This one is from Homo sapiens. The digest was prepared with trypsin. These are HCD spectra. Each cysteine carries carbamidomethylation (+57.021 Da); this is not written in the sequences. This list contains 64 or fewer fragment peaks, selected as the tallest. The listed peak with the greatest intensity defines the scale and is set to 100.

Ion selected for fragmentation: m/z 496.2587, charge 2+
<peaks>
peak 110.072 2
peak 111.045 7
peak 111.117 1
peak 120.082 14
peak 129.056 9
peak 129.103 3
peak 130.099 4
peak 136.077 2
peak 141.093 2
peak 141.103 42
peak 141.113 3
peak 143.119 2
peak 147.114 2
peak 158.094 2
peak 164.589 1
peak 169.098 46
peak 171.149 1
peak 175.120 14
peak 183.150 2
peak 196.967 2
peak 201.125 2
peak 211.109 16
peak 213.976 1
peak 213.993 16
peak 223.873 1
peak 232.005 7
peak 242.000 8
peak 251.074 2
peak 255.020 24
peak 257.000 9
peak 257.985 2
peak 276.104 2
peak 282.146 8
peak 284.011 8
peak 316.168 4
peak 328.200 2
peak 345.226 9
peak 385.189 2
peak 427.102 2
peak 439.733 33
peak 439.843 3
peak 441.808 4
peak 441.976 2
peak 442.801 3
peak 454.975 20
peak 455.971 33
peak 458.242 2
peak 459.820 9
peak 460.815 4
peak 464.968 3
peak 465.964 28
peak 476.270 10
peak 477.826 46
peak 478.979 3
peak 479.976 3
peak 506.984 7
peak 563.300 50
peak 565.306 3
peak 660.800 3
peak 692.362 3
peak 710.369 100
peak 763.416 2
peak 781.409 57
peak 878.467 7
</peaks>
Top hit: (ac)-APAFSMGIR
P(correct): 99%
Molecular formula: C44H70N12O12S | Monoisotopic mass: 990.4957 Da | Share of listed intensity explained: 58% | Source protein: Protein CIMAP1D (CIMAP1D, Q3SX64) | Residues: 255-263 | Organism: Homo sapiens | Residues whose order the peaks leave open: G7-I8
Explained peaks: 120.082 (Imm-F), 141.103 (int. PA-CO), 158.094 (y1-NH3), 169.098 (int. PA), 175.120 (y1), 211.109 (b2), 276.104 (int. SMG), 282.146 (b3), 316.168 (int. PAF), 328.200 (y3-NH3), 345.226 (y3), 439.733 (y8^2), 476.270 (y4), 563.300 (y5), 692.362 (y6-H2O), 710.369 (y6), 781.409 (y7), 878.467 (y8)